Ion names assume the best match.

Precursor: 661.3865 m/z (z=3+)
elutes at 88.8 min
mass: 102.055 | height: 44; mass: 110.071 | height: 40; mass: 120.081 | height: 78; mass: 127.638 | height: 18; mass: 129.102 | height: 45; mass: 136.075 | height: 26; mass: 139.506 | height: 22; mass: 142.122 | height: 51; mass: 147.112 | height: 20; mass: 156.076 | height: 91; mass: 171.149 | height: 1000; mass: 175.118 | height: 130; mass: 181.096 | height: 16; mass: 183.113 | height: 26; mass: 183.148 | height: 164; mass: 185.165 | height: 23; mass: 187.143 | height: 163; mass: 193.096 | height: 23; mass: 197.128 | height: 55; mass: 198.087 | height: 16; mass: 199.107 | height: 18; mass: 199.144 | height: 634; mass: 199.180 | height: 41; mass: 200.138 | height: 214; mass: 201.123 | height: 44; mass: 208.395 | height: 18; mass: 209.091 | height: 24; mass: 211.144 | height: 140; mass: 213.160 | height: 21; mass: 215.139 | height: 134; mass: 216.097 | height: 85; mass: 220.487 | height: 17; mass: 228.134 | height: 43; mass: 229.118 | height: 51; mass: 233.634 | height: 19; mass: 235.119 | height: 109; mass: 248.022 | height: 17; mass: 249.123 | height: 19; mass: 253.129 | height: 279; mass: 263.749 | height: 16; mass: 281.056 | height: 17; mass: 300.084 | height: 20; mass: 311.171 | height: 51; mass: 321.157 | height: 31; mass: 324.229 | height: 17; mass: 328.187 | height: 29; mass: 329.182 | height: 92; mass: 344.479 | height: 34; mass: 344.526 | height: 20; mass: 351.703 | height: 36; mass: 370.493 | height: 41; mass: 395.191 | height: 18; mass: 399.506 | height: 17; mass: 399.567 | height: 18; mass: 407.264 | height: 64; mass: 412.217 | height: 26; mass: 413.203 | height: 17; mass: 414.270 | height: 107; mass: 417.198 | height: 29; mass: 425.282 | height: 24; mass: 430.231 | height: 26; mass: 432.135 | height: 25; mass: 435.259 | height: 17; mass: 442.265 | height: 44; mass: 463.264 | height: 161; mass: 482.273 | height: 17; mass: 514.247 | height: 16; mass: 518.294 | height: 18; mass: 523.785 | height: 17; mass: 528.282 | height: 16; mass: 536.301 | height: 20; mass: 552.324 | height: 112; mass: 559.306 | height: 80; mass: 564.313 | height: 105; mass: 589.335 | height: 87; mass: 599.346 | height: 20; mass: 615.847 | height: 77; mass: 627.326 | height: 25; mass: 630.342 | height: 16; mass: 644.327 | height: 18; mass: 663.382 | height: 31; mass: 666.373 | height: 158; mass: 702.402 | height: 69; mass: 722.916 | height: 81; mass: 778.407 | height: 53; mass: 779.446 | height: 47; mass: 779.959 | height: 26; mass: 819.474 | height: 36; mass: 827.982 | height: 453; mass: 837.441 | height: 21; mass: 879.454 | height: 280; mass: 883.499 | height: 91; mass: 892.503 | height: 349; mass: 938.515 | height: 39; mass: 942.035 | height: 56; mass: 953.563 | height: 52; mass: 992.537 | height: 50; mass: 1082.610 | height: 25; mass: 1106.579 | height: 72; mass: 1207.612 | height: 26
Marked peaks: 175.12 (y1 +R), 702.40 (y6), 351.70 (y6²⁺), 523.79 (y9²⁺ +KTD), 559.31 (y10²⁺ +A), 615.85 (y11²⁺ +L), 666.37 (y12²⁺ +T), 722.92 (y13²⁺ +I), 779.45 (y14²⁺ +L), 827.98 (y15²⁺ +P), 552.32 (y15³⁺), 892.50 (y16²⁺ +E), 942.04 (y17²⁺ +V), 199.14 (b2 +VV), 328.19 (b3 +E), 819.47 (y15-NH3²⁺), 883.50 (y16-H2O²⁺), 171.15 (a2), 183.15 (int. PL-CO), 187.14 (int. IT-CO), 197.13 (int. IT-H2O), 200.14 (int. AK), 201.12 (int. VE-CO), 211.14 (int. PL), 215.14 (int. IT), 229.12 (int. VE), 324.23 (int. PLI), 414.27 (int. TLAK), 102.06 (E immonium)
Candidates, best first:
1) VVEPLITLAKTDSVANRR (0.99)

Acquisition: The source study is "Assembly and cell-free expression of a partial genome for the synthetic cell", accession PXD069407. Conditions of this sample: material: cell-free expression reaction (PURE system); time: 16 h at 37 °C; extract: tryptic digest. Cleaved with trypsin. Note that the instrument was Q Exactive.